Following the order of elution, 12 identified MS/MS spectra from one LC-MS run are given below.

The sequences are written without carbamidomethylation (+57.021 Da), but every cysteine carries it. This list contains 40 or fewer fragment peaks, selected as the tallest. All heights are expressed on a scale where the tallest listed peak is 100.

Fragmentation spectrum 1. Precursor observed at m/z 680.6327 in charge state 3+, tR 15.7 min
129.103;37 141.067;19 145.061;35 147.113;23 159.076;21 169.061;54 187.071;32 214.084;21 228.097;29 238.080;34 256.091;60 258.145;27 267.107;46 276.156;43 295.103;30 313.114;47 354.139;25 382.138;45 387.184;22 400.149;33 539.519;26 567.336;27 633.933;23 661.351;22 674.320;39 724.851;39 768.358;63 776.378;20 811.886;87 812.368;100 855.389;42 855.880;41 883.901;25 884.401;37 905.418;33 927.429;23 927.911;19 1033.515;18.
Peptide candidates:
1. EGSGSSSTGEQKEDQKEEK (prob. 90%)
Chemical formula: C79H130N24O39; Precursor mass error: -8.0 ppm; Source protein: Stress-70 protein, mitochondrial (Hspa9, P48721)
What each peak is: 811.886 is y14++ | 768.358 is y13++ | 256.091 is b3-H2O | 169.061 is b2-H2O | 313.114 is b4-H2O | 276.156 is y2 | 855.389 is y15++ | 674.320 is y11++ | 724.851 is y12++ | 884.401 is y16++ isotope | 129.103 is y1-H2O | 145.061 is GS internal | 400.149 is b5-H2O | 905.418 is y7 | 187.071 is b2 | 258.145 is y2-H2O | 883.901 is y16++ | 147.113 is y1 | 927.429 is y17++ | 661.351 is y5 | 387.184 is y3-H2O | 159.076 is a2 | 776.378 is y6 | 1033.515 is y8

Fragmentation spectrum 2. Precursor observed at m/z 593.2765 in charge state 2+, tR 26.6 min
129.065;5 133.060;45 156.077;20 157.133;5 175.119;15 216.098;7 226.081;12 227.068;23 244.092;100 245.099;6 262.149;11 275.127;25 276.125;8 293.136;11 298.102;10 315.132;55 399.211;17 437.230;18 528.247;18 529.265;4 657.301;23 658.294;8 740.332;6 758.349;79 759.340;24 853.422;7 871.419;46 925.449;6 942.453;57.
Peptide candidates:
1. DQALTEEHSR (prob. 99%)
Chemical formula: C47H76N16O20; Precursor mass error: -3.1 ppm; Source protein: Alpha-actinin-1 (Actn1, Q9Z1P2)
What each peak is: 244.092 is b2 | 758.349 is y6 | 942.453 is y8 | 315.132 is b3 | 871.419 is y7 | 657.301 is y5 | 227.068 is b2-NH3 | 528.247 is y4 | 399.211 is y3 | 175.119 is y1 | 226.081 is b2-H2O | 262.149 is y2 | 298.102 is b3-NH3 | 658.294 is b6 | 216.098 is a2 | 853.422 is y7-H2O | 740.332 is y6-H2O | 925.449 is y8-NH3 | 529.265 is b5

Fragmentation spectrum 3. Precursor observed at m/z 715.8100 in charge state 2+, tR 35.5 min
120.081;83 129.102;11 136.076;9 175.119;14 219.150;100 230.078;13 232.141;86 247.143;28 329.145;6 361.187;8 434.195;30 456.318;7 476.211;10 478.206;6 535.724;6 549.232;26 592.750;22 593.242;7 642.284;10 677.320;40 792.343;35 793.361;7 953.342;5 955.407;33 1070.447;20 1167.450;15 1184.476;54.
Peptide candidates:
1. FVNDYDKDSDGR (prob. 99%)
Chemical formula: C60H87N17O24; Precursor mass error: -3.9 ppm; Source protein: Reticulocalbin-2 (Rcn2, Q62703)
What each peak is: 219.150 is a2 | 232.141 is y2 | 120.081 is imm. F | 1184.476 is y10 | 677.320 is y6 | 792.343 is y7 | 955.407 is y8 | 434.195 is y4 | 247.143 is b2 | 549.232 is y5 | 592.750 is y10++ | 1070.447 is y9 | 1167.450 is y10-NH3 | 175.119 is y1 | 230.078 is ND internal | 476.211 is b4 | 642.284 is y11++ | 136.076 is imm. Y | 361.187 is b3 | 535.724 is y9++ | 478.206 is y8++ | 329.145 is VND internal

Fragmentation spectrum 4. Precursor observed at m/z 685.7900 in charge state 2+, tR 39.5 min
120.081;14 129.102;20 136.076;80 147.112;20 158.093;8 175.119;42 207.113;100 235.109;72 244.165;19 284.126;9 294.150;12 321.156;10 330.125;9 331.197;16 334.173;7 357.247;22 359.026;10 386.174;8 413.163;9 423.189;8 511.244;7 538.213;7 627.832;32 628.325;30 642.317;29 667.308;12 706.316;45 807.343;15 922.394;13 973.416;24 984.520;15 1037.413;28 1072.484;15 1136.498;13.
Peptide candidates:
1. AYVDDTPADEM(ox)K (prob. 99%)
Chemical formula: C57H87N13O24S; Precursor mass error: -3.9 ppm
What each peak is: 207.113 is a2 | 136.076 is imm. Y | 235.109 is b2 | 706.316 is y6 | 1037.413 is y9 | 973.416 is y9-CH4SO | 147.112 is y1 | 129.102 is y1-H2O | 807.343 is y7 | 1072.484 is y10-CH4SO | 922.394 is y8 | 1136.498 is y10 | 294.150 is y2 | 284.126 is PAD internal | 423.189 is y3 | 538.213 is y4 | 334.173 is b3

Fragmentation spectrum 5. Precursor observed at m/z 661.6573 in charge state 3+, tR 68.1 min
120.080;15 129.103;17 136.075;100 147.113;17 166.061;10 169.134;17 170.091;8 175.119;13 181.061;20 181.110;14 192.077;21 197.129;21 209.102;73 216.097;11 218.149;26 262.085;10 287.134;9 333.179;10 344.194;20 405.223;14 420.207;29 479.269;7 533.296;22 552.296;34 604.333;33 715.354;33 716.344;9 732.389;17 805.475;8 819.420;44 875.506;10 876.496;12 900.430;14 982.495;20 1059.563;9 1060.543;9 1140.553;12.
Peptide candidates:
1. AHPVFYQGTYSQALSDAK (prob. 99%)
Chemical formula: C90H131N23O28; Precursor mass error: -1.7 ppm
What each peak is: 136.075 is imm. Y | 209.102 is b2 | 819.420 is y8 | 552.296 is b5 | 715.354 is b6 | 604.333 is y6 | 420.207 is y4 | 218.149 is y2 | 533.296 is y5 | 197.129 is PV internal | 344.194 is PVF internal | 982.495 is y9 | 129.103 is y1-H2O | 169.134 is PV-CO internal | 732.389 is y7 | 147.113 is y1 | 120.080 is imm. F | 405.223 is b4 | 181.110 is a2 | 900.430 is b8 | 1140.553 is y11 | 216.097 is SQ internal | 333.179 is y3 | 287.134 is QGT internal | 716.344 is y13++

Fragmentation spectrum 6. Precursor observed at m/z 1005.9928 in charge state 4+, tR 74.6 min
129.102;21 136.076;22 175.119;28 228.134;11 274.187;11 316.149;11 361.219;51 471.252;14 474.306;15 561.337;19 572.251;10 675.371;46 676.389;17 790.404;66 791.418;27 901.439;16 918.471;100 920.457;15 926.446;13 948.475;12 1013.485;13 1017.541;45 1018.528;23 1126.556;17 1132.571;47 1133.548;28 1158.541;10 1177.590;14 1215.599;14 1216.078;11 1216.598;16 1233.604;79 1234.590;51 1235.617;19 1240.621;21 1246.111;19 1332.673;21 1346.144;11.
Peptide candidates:
1. GDSPASSKPVSINYQTEIDKPSQMQVTDVQDNSISVR (prob. 90%)
Chemical formula: C168H274N48O64S; Precursor mass error: +1.0 ppm; Source protein: Fibronectin (Fn1, P04937)
What each peak is: 918.471 is y8 | 1233.604 is y11 | 790.404 is y7 | 361.219 is y3 | 1132.571 is y10 | 675.371 is y6 | 1017.541 is y9 | 175.119 is y1 | 136.076 is imm. Y | 1332.673 is y12 | 1240.621 is b13 | 561.337 is y5 | 1126.556 is b12 | 901.439 is y8-NH3 | 1216.598 is y11-NH3 | 474.306 is y4 | 1215.599 is b23++ | 926.446 is b10 | 1013.485 is b11 | 228.134 is IN internal | 316.149 is VTD internal | 274.187 is y2 | 572.251 is PSQMQ internal

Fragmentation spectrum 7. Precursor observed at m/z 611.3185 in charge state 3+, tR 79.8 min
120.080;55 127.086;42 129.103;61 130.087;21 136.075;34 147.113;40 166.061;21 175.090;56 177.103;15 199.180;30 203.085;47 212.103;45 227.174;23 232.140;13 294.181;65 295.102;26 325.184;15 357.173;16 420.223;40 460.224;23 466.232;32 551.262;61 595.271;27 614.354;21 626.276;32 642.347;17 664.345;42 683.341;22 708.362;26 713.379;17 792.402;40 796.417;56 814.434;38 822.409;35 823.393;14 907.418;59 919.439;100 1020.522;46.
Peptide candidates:
1. VKGELDATVPNLEGDFK (prob. 99%)
Chemical formula: C81H130N20O28; Precursor mass error: -1.5 ppm
What each peak is: 919.439 is y8 | 294.181 is y2 | 129.103 is y1-H2O | 796.417 is b8-H2O | 120.080 is imm. F | 212.103 is PN internal | 147.113 is y1 | 814.434 is b8 | 822.409 is y7 | 626.276 is PNLEGD internal | 466.232 is y4 | 595.271 is y5 | 708.362 is y6 | 460.224 is y8++ | 614.354 is a6 | 130.087 is y1-NH3 | 713.379 is b7 | 642.347 is b6

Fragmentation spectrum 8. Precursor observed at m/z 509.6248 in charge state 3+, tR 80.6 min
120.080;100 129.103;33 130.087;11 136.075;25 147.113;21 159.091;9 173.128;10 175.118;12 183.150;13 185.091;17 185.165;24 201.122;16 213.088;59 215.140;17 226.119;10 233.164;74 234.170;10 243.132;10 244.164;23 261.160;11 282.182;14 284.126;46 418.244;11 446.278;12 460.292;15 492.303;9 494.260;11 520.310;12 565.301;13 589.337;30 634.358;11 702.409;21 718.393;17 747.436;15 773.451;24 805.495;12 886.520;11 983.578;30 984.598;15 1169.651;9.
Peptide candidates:
1. LFPDAPLALEANKK (prob. 99%)
Chemical formula: C71H115N17O20; Precursor mass error: +1.4 ppm; Source protein: Interleukin enhancer-binding factor 3 (Ilf3, Q9JIL3)
What each peak is: 120.080 is imm. F | 233.164 is a2 | 213.088 is PD internal | 284.126 is PDA internal | 129.103 is y1-H2O | 983.578 is y9 | 589.337 is y5 | 773.451 is y7 | 147.113 is y1 | 702.409 is y6 | 215.140 is LE-CO internal | 185.091 is PD-CO internal | 460.292 is y4 | 282.182 is APL internal | 565.301 is PDAPLA internal | 130.087 is y1-NH3 | 886.520 is y8 | 261.160 is b2 | 494.260 is PDAPL internal | 243.132 is LE internal | 492.303 is y9++ | 1169.651 is y11

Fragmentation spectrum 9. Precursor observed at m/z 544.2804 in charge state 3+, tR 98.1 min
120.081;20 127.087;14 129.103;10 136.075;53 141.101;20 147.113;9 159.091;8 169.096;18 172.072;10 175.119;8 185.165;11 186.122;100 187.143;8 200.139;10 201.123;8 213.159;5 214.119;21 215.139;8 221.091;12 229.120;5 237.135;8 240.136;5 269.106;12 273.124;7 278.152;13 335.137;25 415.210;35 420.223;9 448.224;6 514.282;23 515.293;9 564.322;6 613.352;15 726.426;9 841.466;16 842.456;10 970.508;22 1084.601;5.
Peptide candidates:
1. NVYGNIEDLVVHMK (prob. 99%)
Chemical formula: C72H115N19O22S; Precursor mass error: +0.5 ppm; Source protein: Alkyldihydroxyacetonephosphate synthase, peroxisomal (Agps, Q9EQR2)
What each peak is: 186.122 is a2 | 136.075 is imm. Y | 415.210 is y3 | 335.137 is YGN internal | 514.282 is y4 | 970.508 is y8 | 214.119 is b2 | 841.466 is y7 | 613.352 is y5 | 278.152 is y2 | 269.106 is HM internal | 221.091 is YG internal | 185.165 is LV-CO internal | 172.072 is GN internal | 129.103 is y1-H2O | 147.113 is y1 | 726.426 is y6 | 237.135 is VH internal | 201.123 is DL-CO internal | 448.224 is YGNI internal | 213.159 is LV internal | 229.120 is DL internal

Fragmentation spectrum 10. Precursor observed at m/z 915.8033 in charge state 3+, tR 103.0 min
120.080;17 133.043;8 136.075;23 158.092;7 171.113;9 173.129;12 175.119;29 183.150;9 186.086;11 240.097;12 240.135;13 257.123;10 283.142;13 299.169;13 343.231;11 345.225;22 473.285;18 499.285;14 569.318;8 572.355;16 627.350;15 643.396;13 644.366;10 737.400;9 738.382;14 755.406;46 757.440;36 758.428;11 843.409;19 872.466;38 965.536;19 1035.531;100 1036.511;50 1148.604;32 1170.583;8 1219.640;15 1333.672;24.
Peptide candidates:
1. VTGLQQQPLCTSVNAIYDNAVQGLR (prob. 99%)
Chemical formula: C117H193N35O39S; Precursor mass error: -1.3 ppm; Source protein: Leucine-rich repeat-containing protein 59 (Lrrc59, Q5RJR8)
What each peak is: 1035.531 is y9 | 755.406 is b7 | 872.466 is y8 | 757.440 is y7 | 1148.604 is y10 | 175.119 is y1 | 1333.672 is y12 | 136.075 is imm. Y | 345.225 is y3 | 965.536 is b9 | 473.285 is y4 | 572.355 is y5 | 627.350 is b6 | 1219.640 is y11 | 738.382 is b7-NH3 | 499.285 is b5 | 240.135 is b3-H2O | 643.396 is y6 | 173.129 is a2 | 186.086 is NA internal | 257.123 is QQ internal | 171.113 is GL internal | 737.400 is b7-H2O | 133.043 is imm. C(cam) | 158.092 is y1-NH3

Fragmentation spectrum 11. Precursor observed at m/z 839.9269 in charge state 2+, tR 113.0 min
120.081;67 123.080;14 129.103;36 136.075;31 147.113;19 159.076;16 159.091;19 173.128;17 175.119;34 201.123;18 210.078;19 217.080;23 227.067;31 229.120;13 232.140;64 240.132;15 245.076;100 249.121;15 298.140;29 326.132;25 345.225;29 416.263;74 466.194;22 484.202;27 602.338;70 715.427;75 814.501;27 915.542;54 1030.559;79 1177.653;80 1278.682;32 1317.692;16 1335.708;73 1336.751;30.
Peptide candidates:
1. EDVGTFDTVLWAIGR (prob. 99%)
Chemical formula: C76H115N19O24; Precursor mass error: +1.8 ppm; Source protein: Thioredoxin reductase 2, mitochondrial (Txnrd2, Q9Z0J5)
What each peak is: 245.076 is b2 | 1177.653 is y10 | 1030.559 is y9 | 715.427 is y6 | 416.263 is y4 | 1335.708 is y12 | 602.338 is y5 | 120.081 is imm. F | 232.140 is y2 | 915.542 is y8 | 175.119 is y1 | 1278.682 is y11 | 227.067 is b2-H2O | 345.225 is y3 | 484.202 is b5-H2O | 814.501 is y7 | 326.132 is b3-H2O | 217.080 is a2 | 159.091 is imm. W | 201.123 is TV internal | 173.128 is TV-CO internal | 159.076 is GT internal | 1317.692 is y12-H2O | 249.121 is TF internal

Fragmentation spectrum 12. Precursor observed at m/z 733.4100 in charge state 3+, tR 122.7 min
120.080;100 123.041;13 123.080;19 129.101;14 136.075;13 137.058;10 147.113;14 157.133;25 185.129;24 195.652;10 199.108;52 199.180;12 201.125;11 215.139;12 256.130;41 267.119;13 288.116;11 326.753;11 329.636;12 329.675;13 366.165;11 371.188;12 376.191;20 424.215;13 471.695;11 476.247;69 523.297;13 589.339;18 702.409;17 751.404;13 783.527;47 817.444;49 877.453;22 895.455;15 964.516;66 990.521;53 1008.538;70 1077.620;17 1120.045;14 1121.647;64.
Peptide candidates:
1. VSVAGHSLGSLILFDILSNQK (prob. 99%)
Chemical formula: C99H164N26O30; Precursor mass error: -1.1 ppm; Source protein: SEC23-interacting protein (Sec23ip, A6IA18)
What each peak is: 120.080 is imm. F | 1008.538 is b11 | 476.247 is y4 | 964.516 is y8 | 1121.647 is b12 | 990.521 is b11-H2O | 817.444 is y7 | 877.453 is b10-H2O | 589.339 is y5 | 702.409 is y6 | 895.455 is b10 | 147.113 is y1 | 129.101 is y1-H2O | 751.404 is b8 | 201.125 is SL internal

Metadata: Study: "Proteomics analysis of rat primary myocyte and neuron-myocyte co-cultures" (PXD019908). organism=Rattus norvegicus. The study asks how sympathetic neurons affect cardiomyocyte network dynamics and conduction, using neonatal rat cardiomyocyte monocultures and sympathetic stellate neuron–cardiomyocyte co-cultures. Label-free proteomics compared co-cultures with myocyte monocultures. Only the co-culture runs are in this set. Sample conditions: material: neonatal cardiomyocyte and sympathetic neuron co-culture cells; treatment: co-culture with sympathetic stellate neurons. Digestion enzyme: trypsin. The spectra were recorded on Q Exactive.